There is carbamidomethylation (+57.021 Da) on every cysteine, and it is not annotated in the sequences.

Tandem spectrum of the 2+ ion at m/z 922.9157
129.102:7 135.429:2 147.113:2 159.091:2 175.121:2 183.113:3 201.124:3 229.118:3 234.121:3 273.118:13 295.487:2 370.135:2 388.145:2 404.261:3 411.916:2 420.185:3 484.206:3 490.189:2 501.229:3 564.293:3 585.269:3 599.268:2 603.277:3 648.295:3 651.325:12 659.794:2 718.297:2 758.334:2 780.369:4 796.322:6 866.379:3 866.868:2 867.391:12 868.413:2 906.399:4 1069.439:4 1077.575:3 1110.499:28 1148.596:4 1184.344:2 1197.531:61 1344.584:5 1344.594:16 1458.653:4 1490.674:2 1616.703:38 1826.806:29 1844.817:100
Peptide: LDTGNFSWGSESCTRK 99%
Elemental formula: C77H117N23O28S | Monoisotopic mass: 1843.8159 Da | Share of listed intensity explained: 80% | Bonds covered: 13 of 15 | Species: Nematostella vectensis | Observed mass: 1843.817 Da | Residues whose order the peaks leave open: W8-G9, T14-R15
Annotation:
129.102 7 y1-H2O
135.429 2 ?
147.113 2 y1
159.091 2 immonium W
175.121 2 ?
183.113 3 ?
201.124 3 a2
229.118 3 b2
234.121 3 ?
273.118 13 int. TGN
295.487 2 ?
370.135 2 ?
388.145 2 int. DTGN
404.261 3 y3
411.916 2 ?
420.185 3 int. TGNF
484.206 3 b5-NH3
490.189 2 ?
501.229 3 b5
564.293 3 y4
585.269 3 ?
599.268 2 y10²⁺
603.277 3 ?
648.295 3 b6
651.325 12 y5
659.794 2 ?
718.297 2 b7-NH3
758.334 2 y13²⁺
780.369 4 y6
796.322 6 ?
866.379 3 y15²⁺
866.868 2 ?
867.391 12 y7
868.413 2 ?
906.399 4 y8-H2O
1069.439 4 ?
1077.575 3 ?
1110.499 28 y9
1148.596 4 ?
1184.344 2 ?
1197.531 61 y10
1344.584 5 ?
1344.594 16 y11
1458.653 4 y12
1490.674 2 ?
1616.703 38 y14
1826.806 29 ?
1844.817 100 prec

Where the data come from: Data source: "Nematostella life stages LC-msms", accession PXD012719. Organism: Nematostella vectensis. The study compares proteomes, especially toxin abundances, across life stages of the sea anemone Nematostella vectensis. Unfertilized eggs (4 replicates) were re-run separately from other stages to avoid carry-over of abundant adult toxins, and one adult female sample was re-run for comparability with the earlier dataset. Digestion protease: trypsin. What were the spectra measured on? Q Exactive. The software merged each recognised isotope cluster into one peak at charge 1.